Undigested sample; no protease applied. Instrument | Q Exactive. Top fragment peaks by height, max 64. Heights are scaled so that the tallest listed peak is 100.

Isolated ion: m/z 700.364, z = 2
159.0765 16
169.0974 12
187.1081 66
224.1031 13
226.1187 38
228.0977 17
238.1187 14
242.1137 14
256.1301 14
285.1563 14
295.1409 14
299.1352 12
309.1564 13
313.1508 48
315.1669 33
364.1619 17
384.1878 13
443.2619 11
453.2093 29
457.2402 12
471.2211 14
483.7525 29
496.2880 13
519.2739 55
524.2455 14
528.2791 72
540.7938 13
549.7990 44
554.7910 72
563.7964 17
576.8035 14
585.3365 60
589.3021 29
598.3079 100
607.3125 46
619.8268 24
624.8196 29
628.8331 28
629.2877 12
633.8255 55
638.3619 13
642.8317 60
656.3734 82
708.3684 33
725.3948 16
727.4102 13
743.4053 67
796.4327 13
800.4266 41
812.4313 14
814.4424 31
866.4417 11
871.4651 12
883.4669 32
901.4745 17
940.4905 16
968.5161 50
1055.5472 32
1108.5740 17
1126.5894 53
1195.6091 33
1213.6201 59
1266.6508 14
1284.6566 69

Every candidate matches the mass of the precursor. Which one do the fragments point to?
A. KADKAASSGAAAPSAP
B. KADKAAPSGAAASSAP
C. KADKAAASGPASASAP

C fits best. For the b and y ions, the match counts are 10 for A, 11 for B and 16 for C.

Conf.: near certain
Annotated peaks: 159.0765 = int AS, 169.0974 = y(2)-H2O+, 187.1081 = y(2)+, 224.1031 = int SGP-H2O, 226.1187 = int GPA, 242.1137 = int SGP, 256.1301 = y(3)-H2O+, 313.1508 = int ASGP, 315.1669 = b(3)+, 443.2619 = b(4)+, 496.2880 = b(5)-H2O+, 519.2739 = b(12)-H2O++, 528.2791 = b(12)++, 554.7910 = b(13)-H2O++, 563.7964 = b(13)++, 585.3365 = b(6)+, 598.3079 = b(14)-H2O++, 607.3125 = b(14)++, 633.8255 = b(15)-H2O++, 638.3619 = b(7)-H2O+, 642.8317 = b(15)++, 656.3734 = b(7)+, 725.3948 = b(8)-H2O+, 743.4053 = b(8)+, 800.4266 = b(9)+, 968.5161 = b(11)+, 1055.5472 = b(12)+, 1108.5740 = b(13)-H2O+, 1126.5894 = b(13)+, 1195.6091 = b(14)-H2O+, 1213.6201 = b(14)+, 1266.6508 = b(15)-H2O+, 1284.6566 = b(15)+